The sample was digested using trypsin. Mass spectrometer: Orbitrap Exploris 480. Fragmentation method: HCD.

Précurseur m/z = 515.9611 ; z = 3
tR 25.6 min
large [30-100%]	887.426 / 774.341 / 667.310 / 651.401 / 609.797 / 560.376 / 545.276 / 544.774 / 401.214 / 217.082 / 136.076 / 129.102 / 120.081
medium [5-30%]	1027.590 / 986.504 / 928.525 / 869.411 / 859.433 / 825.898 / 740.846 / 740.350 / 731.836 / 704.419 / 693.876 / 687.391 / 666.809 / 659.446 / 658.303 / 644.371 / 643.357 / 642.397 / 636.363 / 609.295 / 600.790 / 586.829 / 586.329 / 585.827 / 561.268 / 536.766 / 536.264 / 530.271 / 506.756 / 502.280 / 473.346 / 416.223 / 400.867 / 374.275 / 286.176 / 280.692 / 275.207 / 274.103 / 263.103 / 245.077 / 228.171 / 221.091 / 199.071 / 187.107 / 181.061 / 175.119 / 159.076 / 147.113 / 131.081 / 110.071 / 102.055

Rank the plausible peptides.
DEPRFELVSVVKK (99%)

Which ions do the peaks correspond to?
ion	m/z
immonium E	102.055
immonium F	120.081
y1-H2O	129.102
y1	147.113
internal VS	187.107
a2	217.082
internal VK	228.171
b2	245.077
y2	275.207
y5++	280.692
internal VSV	286.176
y3	374.275
y4	473.346
internal EPRF	530.271
y5	560.376
y11-H2O++	642.397
internal PRFEL	643.357
y11++	651.401
y6	659.446
b6	774.341
a7	859.433
b7-H2O	869.411
b7	887.426

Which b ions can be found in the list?
b2, b6 and b7.